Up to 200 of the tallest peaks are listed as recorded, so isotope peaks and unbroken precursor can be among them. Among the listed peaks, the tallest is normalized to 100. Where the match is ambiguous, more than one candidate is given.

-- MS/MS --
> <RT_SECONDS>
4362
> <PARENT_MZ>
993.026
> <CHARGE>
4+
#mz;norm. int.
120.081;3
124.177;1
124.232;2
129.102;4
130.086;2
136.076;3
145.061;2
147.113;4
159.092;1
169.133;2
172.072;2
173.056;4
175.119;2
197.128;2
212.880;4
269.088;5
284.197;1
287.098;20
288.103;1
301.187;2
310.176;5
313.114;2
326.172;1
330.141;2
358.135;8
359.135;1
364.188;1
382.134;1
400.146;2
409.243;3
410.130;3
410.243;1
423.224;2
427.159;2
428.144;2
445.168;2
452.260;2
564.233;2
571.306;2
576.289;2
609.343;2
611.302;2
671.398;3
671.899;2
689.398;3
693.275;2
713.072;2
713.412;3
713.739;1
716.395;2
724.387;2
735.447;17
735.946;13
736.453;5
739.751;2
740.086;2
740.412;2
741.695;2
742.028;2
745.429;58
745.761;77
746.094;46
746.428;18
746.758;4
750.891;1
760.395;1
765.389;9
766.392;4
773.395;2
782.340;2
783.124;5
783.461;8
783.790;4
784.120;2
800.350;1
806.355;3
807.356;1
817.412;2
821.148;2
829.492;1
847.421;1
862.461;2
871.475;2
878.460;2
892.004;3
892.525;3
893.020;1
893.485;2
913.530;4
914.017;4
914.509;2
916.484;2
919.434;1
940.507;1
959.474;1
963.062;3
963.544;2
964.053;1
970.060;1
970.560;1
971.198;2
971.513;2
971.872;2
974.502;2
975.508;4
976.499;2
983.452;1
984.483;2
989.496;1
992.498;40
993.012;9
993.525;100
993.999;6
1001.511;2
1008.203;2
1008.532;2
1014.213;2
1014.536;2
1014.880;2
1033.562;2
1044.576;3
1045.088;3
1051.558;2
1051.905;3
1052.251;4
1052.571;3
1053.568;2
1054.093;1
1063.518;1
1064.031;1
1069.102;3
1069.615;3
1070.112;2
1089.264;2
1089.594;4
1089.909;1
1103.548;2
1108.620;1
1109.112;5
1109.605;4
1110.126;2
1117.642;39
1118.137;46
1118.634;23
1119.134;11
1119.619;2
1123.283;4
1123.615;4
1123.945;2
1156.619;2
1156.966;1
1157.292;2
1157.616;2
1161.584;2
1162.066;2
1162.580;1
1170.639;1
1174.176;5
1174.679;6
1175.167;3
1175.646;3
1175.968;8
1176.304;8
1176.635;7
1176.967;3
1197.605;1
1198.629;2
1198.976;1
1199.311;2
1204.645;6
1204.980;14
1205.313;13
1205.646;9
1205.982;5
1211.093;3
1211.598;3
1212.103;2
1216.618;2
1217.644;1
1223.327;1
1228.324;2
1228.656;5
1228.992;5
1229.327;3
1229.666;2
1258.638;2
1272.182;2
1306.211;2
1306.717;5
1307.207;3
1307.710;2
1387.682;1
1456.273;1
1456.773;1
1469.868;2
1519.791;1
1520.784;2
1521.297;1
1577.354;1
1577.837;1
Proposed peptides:
#1 DGNASGTTLLEALDC[+47.9847]ILPPTRPTDKPLRLPLQDVYK (tentative)
Precursor neutral mass: 3968.075 Da
Matched peaks:
* 129.102 = y1-18
* 130.086 = y1-17
* 136.076 = Y immonium
* 145.061 = a2
* 147.113 = y1
* 172.072 = internal-GN
* 173.056 = b2
* 269.088 = b3-18
* 287.098 = b3
* 288.103 = b3+i
* 310.176 = y2
* 330.141 = a4
* 358.135 = b4
* 359.135 = b4+i
* 409.243 = y3
* 410.243 = y3+i
* 423.224 = y7-17^2
* 427.159 = b5-18
* 428.144 = b5-17
* 445.168 = b5
* 452.260 = internal-PPTR
* 671.398 = y11^2
* 671.899 = y11^2+i
* 713.072 = y18^3
* 713.412 = y18^3+i
* 735.447 = y12^2
* 735.946 = y12^2+i
* 736.453 = y12^2+2i
* 745.429 = y19^3
* 745.761 = y19^3+i
* 746.094 = y19^3+2i
* 746.428 = y19^3+3i
* 783.124 = y20^3
* 783.461 = y20^3+i
* 783.790 = y20^3+2i
* 784.120 = y20^3+3i
* 800.350 = b9-17
* 862.461 = y7
* 892.004 = y15^2
* 970.060 = y16^2
* 970.560 = y16^2+i
* 1051.558 = y27^3
* 1069.102 = y18^2
* 1089.264 = y28^3
* 1089.594 = y28^3+i
* 1108.620 = y19-18^2
* 1109.112 = y19-17^2
* 1109.605 = y19-17^2+i
* 1117.642 = y19^2
* 1118.137 = y19^2+i
* 1118.634 = y19^2+2i
* 1119.134 = y19^2+3i
* 1156.619 = y30^3
* 1174.176 = y20^2
* 1174.679 = y20^2+i
* 1175.646 = y31^3
* 1204.645 = y32^3
* 1204.980 = y32^3+i
* 1205.313 = y32^3+2i
* 1205.646 = y32^3+3i
* 1228.324 = y33^3
* 1228.656 = y33^3+i
* 1228.992 = y33^3+2i
* 1229.327 = y33^3+3i
* 1306.211 = y22^2
* 1306.717 = y22^2+i
* 1469.868 = y12

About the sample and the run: The specimen is from Homo sapiens. Experimental condition: strain: RD cell line; EV-A71 strain H; material: cells; medium: DMEM with 2% FBS; treatment: EV-A71 infection + vehicle (PBS); dose: MOI 0.01; time: 24 h. Peptides were generated by digestion with trypsin. Spectra from Q Exactive HF, fragmentation method HCD.